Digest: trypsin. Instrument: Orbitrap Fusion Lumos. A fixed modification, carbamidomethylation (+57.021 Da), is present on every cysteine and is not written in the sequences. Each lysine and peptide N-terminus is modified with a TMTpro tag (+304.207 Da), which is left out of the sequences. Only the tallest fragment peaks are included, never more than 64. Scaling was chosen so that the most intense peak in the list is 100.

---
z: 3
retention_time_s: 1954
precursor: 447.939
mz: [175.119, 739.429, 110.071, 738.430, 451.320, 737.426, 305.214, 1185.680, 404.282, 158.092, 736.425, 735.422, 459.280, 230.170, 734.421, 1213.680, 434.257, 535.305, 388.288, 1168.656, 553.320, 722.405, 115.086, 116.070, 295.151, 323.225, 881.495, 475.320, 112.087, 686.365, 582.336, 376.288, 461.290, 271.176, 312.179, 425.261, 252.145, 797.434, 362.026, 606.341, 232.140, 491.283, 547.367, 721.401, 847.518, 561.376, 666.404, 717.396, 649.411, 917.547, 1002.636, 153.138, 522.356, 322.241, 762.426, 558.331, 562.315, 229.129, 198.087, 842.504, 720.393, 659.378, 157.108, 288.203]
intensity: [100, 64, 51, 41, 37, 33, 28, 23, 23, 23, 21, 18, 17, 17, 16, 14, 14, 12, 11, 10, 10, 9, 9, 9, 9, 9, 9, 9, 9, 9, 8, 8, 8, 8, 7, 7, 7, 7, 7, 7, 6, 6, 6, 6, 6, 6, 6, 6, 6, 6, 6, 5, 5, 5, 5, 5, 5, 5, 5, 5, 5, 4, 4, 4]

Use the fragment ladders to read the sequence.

Precursor m/z = 447.939, charge = 3+, neutral mass = 1340.795 Da.

y series, read from the C-terminus, beginning at water plus a proton (19.018):
y1 175.119: +156.101 = R
y2 312.179: +137.060 = H
y3 425.261: +113.082 = L/I
y4 553.320: +128.059 = Q
y5 666.404: +113.084 = L/I
y7 881.495: +215.091 = maybe N + T, or Q + S; order not shown
Final y -> MH+: 460.31 = R with the terminal +304.21

Reading, N- to C-terminus: R<gap 215.091>LQLHR (unresolved stretches are given as masses). I and L are not distinguished.

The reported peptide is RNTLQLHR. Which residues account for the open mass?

NT weighs 215.091, for the gap of 215.091.
The whole peptide comes to 1340.796 Da, against 1340.795 measured.

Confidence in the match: near certain
Interpreted peaks:
* 110.071 = imm(H)
* 112.087 = imm(R-17)
* 157.108 = y1-18
* 158.092 = y1-17
* 175.119 = y1
* 295.151 = y2-17
* 305.214 = cleaved tag
* 312.179 = y2
* 425.261 = y3
* 459.280 = b5^2
* 547.367 = a2
* 553.320 = y4
* 558.331 = b2-17
* 659.378 = b3-17
* 666.404 = y5
* 881.495 = y7
* 917.547 = b5